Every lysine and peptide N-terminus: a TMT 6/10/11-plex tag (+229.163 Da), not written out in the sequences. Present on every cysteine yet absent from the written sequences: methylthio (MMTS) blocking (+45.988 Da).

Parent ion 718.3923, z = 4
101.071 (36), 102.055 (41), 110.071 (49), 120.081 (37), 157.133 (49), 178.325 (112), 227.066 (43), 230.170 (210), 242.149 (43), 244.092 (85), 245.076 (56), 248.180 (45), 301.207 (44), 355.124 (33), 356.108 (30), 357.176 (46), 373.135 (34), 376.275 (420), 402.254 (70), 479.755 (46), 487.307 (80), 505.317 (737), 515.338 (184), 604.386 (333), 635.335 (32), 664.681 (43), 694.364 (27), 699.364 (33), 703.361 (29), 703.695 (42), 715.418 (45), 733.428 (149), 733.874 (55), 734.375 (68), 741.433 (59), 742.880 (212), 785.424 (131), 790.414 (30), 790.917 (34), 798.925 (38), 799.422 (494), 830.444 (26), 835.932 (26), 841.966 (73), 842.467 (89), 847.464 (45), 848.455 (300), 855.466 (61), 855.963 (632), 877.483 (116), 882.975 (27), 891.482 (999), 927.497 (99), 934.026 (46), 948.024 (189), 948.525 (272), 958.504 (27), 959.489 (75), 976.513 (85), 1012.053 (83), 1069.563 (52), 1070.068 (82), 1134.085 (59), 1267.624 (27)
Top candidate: ATLPEADGERQSILAIQN[Deamidated]EVEK, 0.98
PTMs: deamidation on N18
Formula: C118[13C]8H210N30[15N]2O43
Precursor mass error: -1.3 ppm
Intensity explained: 86%
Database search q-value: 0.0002
Neutral mass: 2869.540 Da
Annotated peaks: 376.275 is y1, 505.317 is y2, 604.386 is y3, 733.428 is y4, 848.455 is y5, 976.513 is y6, 301.207 is b1, 402.254 is b2, 515.338 is b3, 741.433 is b5, 927.497 is b7, 635.335 is b10++, 699.364 is b11++, 742.880 is b12++, 799.422 is b13++, 855.963 is b14++, 891.482 is b15++, 948.024 is b16++, 1012.053 is b17++, 1069.563 is b18++, 1134.085 is b19++, 487.307 is y2-H2O, 715.418 is y4-H2O, 830.444 is y5-H2O, 958.504 is y6-H2O, 959.489 is y6-NH3, 479.755 is y6-H2O++, 733.874 is b12-H2O++, 790.414 is b13-H2O++, 882.975 is b15-NH3++, 227.066 is int. N[Deamidated]E-H2O, 242.149 is int. IQ, 244.092 is int. QN[Deamidated], 245.076 is int. N[Deamidated]E, 355.124 is int. QN[Deamidated]E-H2O, 357.176 is int. IQN[Deamidated], 373.135 is int. QN[Deamidated]E, 101.071 is immonium Q, 102.055 is immonium E, 230.170 is cleaved tag, 734.375 is b12-H2O++ isotope, 790.917 is b13-H2O++ isotope, 948.525 is b16++ isotope, 1070.068 is b18++ isotope

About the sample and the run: This sample is of Mus musculus origin. Experimental condition: strain: C57BL/6J; material: quadriceps muscle; extract: TiO2 phosphopeptide enrichment (acetyl-lysine flow-through); sex: female; mixed groups: young, aged, aged + Corylin, pooled reference. Protease for the digest: trypsin. Instrument used: Orbitrap Fusion Lumos.